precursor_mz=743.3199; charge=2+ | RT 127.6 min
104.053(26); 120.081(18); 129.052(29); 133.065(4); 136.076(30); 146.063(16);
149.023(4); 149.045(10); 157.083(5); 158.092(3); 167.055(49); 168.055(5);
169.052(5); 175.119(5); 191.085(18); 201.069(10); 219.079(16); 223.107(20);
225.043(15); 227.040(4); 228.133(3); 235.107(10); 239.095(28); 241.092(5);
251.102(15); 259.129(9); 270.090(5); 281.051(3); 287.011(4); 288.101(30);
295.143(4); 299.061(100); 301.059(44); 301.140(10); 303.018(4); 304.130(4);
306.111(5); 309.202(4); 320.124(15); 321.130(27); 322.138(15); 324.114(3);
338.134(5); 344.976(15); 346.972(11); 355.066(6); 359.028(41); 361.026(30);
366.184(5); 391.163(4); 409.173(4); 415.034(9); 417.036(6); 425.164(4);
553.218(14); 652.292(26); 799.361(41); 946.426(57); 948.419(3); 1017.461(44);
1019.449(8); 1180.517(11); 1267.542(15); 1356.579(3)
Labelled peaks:
mz,ion
175.12,y(1)
324.11,y(2)
425.16,y(3)
553.22,y(4)
652.29,y(5)
799.36,y(6)
946.43,y(7)
1017.46,y(8)
1180.52,y(9)
1267.54,y(10)
219.08,b(2)
306.11,b(3)
158.09,y(1)-NH3
201.07,b(2)-H2O
288.10,b(3)-H2O
191.09,a(2)
304.13,internal SYA-H2O
320.12,internal SSY-H2O
322.14,internal SYA
338.13,internal SSY
409.17,internal SSYA
104.05,immonium M
120.08,immonium F
136.08,immonium Y
Putative peptide: MSSYAFFVQTC(+45.99)R [99%]
Molecular formula: C65H96N16O18S3
Error: +0.1 ppm
Cleavages seen: 10 of 11
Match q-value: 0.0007

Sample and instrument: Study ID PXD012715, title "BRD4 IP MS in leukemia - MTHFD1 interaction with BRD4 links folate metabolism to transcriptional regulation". Sample origin: Homo sapiens. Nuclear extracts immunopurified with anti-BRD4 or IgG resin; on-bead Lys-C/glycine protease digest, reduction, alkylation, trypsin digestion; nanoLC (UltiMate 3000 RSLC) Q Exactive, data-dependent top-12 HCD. Sample details: material: nuclear extract of leukemia cells; treatment: IgG control pull-down; extract: BRD4 immunopurification, on-bead digest. Enzymatic digestion was performed using trypsin. Acquired on Q Exactive with HCD.